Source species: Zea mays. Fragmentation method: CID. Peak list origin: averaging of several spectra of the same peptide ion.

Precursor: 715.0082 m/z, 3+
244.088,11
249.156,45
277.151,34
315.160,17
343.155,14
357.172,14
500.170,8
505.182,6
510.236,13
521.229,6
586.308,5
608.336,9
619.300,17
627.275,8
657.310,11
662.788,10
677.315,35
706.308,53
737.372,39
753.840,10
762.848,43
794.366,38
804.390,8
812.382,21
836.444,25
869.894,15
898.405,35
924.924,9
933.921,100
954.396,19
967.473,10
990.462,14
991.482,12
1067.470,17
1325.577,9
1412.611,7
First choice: YLAGDVISAADLC[Carbamidomethyl]HFGFMR
Confidence: 0.99
Molecular formula: C96H143N25O27S2 | Calculated monoisotopic mass: 2142.0027 Da
Labelled peaks: 657.310 y5; 794.366 y6 +H; 954.396 y7 +C[Carbamidomethyl]; 1067.470 y8 +L; 627.275 y10²⁺ +AD; 662.788 y11²⁺ +A; 706.308 y12²⁺ +S; 762.848 y13²⁺ +I; 812.382 y14²⁺ +V; 869.894 y15²⁺ +D; 898.405 y16²⁺ +G; 933.921 y17²⁺ +A; 990.462 y18²⁺ +L; 277.151 b2 +YL; 619.300 b6; 753.840 y13-H2O²⁺; 924.924 y17-H2O²⁺; 249.156 a2; 244.088 AGD internal; 343.155 AGDV internal; 357.172 LAGD internal